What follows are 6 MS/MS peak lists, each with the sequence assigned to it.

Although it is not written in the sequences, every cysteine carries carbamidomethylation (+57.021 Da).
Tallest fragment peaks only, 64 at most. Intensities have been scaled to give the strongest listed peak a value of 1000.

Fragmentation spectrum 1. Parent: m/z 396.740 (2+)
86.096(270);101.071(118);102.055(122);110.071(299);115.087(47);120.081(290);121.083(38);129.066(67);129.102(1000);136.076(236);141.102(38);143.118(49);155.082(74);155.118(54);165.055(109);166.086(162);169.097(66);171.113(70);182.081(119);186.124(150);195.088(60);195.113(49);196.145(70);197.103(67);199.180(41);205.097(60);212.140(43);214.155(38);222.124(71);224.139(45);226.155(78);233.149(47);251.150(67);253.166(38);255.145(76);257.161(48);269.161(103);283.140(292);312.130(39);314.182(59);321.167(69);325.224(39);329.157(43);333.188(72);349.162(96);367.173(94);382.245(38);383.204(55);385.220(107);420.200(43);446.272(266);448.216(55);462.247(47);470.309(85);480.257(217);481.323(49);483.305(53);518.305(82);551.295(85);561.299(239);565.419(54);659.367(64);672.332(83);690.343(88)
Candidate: KLAPGGHL - 0.90
Bond coverage: 4 of 7
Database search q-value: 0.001
Taxon: Caenorhabditis elegans
Observed mass: 791.465 Da
Peak identities: 110.071 [H immonium], 86.096 [L/I immonium], 480.257 [y5], 269.161 [y2], 551.295 [y6], 251.150 [y2-H2O], 383.204 [y4]

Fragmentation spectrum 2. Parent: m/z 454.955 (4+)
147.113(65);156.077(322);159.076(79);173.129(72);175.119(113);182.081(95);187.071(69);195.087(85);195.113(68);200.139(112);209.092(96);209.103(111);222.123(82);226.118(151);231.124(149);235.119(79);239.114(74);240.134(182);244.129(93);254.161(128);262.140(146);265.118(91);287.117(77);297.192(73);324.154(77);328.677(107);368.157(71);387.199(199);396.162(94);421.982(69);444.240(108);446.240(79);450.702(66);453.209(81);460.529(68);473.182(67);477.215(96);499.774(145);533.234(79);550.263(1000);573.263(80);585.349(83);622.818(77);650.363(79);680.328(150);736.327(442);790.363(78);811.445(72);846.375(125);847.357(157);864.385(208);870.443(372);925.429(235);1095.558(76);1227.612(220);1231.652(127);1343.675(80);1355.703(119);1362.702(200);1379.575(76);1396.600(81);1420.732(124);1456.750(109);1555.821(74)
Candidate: YEKHGNSHQGEPRDY - 0.90
Bond coverage: 6 of 14
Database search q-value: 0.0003
Taxon: Homo sapiens
Observed mass: 1815.791 Da
Peak identities: 550.263 [y4], 736.327 [y6], 864.385 [y7], 847.357 [y7-NH3], 846.375 [y7-H2O], 477.215 [b8^2], 182.081 [y1], 396.162 [int HGNS], 265.118 [a2], 1396.600 [y12], 453.209 [y3], 533.234 [y4-NH3], 1379.575 [y12-NH3], 450.702 [parent-NH3^4]

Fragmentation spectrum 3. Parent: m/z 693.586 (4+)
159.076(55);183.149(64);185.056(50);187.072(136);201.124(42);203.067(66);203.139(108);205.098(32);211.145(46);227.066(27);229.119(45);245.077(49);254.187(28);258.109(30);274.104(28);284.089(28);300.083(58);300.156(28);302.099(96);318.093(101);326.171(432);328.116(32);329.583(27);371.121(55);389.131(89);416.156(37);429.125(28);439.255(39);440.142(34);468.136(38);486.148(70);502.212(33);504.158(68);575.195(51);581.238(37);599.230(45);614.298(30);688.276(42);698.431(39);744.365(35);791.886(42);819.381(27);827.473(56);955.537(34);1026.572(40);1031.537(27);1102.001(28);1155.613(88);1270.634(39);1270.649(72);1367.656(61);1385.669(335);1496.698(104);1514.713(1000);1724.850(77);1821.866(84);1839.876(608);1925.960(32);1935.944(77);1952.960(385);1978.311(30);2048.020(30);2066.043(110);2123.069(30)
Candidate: AKRKDVEQAEDDEPLDLLGEDSDAL - 0.99
Bond coverage: 14 of 24
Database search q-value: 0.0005
Taxon: Caenorhabditis elegans
Observed mass: 2770.315 Da
Peak identities: 1514.713 [b13], 1839.876 [b16], 326.171 [int PLD], 1952.960 [b17], 1385.669 [b12], 187.072 [int GE], 2066.043 [b18], 203.139 [y2], 1496.698 [b13-H2O], 318.093 [int DSD], 302.099 [int GED], 389.131 [int GEDS], 1155.613 [b10], 1821.866 [b16-H2O], 1724.850 [b15], 1935.944 [b17-NH3], 203.067 [int DS], 183.149 [int PL-CO], 1367.656 [b12-H2O], 300.083 [int DSD-H2O], 827.473 [b7], 159.076 [int GE-CO], 185.056 [int DS-H2O], 245.077 [int ED], 211.145 [int PL], 229.119 [int VE], 201.124 [int VE-CO], 688.276 [y7-H2O], 1026.572 [b9], 698.431 [b6], 439.255 [int PLDL], 1270.634 [b11], 955.537 [b8], 502.212 [y5-H2O], 2123.069 [b19], 258.109 [int EQ], 2048.020 [b18-H2O], 274.104 [int SDA], 284.089 [int GED-H2O], 300.156 [y3-H2O], 819.381 [y8], 227.066 [int ED-H2O]

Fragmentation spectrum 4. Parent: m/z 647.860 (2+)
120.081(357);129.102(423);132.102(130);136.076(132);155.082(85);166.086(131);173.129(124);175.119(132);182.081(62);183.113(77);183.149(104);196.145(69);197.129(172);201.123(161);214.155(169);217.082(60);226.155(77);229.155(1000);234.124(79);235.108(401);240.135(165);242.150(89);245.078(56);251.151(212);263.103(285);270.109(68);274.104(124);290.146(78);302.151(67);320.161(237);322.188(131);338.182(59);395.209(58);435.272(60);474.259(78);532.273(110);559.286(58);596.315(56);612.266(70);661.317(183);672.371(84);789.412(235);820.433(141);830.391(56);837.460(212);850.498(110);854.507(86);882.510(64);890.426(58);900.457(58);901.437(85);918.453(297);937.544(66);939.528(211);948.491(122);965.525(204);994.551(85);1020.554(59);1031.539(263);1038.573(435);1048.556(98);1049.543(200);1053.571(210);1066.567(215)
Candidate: QLNPRLDQTPL - 0.99
Bond coverage: 6 of 10
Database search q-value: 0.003
Taxon: Caenorhabditis elegans
Observed mass: 1293.705 Da
Peak identities: 229.155 [y2], 1038.573 [a9], 1066.567 [b9], 837.460 [b7], 939.528 [y8], 1053.571 [y9], 965.525 [b8], 1049.543 [b9-NH3], 214.155 [a2], 820.433 [b7-NH3], 132.102 [y1], 948.491 [b8-NH3], 1048.556 [b9-H2O], 242.150 [b2], 474.259 [b8-H2O^2], 338.182 [b3-H2O]

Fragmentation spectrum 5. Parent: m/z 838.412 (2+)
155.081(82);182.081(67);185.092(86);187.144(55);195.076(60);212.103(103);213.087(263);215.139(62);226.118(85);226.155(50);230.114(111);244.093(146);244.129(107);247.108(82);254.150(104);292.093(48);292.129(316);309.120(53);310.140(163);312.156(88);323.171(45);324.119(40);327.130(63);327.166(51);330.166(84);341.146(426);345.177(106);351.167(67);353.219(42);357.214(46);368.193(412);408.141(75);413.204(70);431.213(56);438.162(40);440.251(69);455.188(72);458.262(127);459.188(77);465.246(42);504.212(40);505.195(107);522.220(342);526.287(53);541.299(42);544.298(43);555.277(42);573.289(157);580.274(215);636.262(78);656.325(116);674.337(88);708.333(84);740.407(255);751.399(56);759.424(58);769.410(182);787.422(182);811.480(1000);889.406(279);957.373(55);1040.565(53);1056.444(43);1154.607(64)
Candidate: DKTLDTLPGVNPDQY - 0.99
Bond coverage: 10 of 14
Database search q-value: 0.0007
Observed mass: 1674.809 Da
Peak identities: 341.146 [int PDQ], 368.193 [int PGVN], 522.220 [y4], 292.129 [y2-H2O], 889.406 [y8], 580.274 [int PGVNPD], 769.410 [b7-H2O], 787.422 [b7], 310.140 [y2], 573.289 [b5], 458.262 [b4], 656.325 [b6-H2O], 505.195 [y4-NH3], 244.129 [b2], 345.177 [b3], 254.150 [int PGV], 312.156 [int TLD-H2O], 674.337 [b6], 226.118 [b2-H2O], 330.166 [int TLD], 636.262 [y5], 408.141 [y3-NH3], 455.188 [int NPDQ], 440.251 [b4-H2O], 182.081 [y1], 1154.607 [b11], 327.130 [int NPD], 759.424 [a7], 431.213 [int TLDT], 1040.565 [b10], 327.166 [b3-H2O], 465.246 [int PGVNP], 555.277 [b5-H2O], 504.212 [y4-H2O]

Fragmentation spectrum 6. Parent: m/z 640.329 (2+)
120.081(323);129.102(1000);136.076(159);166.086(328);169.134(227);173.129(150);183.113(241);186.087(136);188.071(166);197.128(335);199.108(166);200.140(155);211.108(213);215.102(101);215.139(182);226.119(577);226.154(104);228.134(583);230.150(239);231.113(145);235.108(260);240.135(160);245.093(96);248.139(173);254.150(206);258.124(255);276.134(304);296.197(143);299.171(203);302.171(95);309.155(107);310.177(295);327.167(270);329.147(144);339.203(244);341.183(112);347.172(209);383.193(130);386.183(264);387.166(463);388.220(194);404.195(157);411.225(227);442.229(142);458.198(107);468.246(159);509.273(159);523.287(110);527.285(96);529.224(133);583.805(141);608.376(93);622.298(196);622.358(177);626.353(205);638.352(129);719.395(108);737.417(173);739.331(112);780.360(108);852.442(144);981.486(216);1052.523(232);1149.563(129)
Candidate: LNAEDVNLTKY - 0.99
Bond coverage: 7 of 10
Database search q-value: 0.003
Taxon: Caenorhabditis elegans
Observed mass: 1278.643 Da
Peak identities: 228.134 [b2], 310.177 [y2], 1052.523 [y9], 411.225 [y3], 981.486 [y8], 211.108 [b2-NH3], 299.171 [b3], 737.417 [y6], 136.076 [Y immonium], 200.140 [a2], 852.442 [y7], 329.147 [int DVN], 442.229 [int DVNL], 638.352 [y5], 739.331 [b7-NH3]

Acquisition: Source organism: Caenorhabditis elegans. The digest was prepared with chymotrypsin.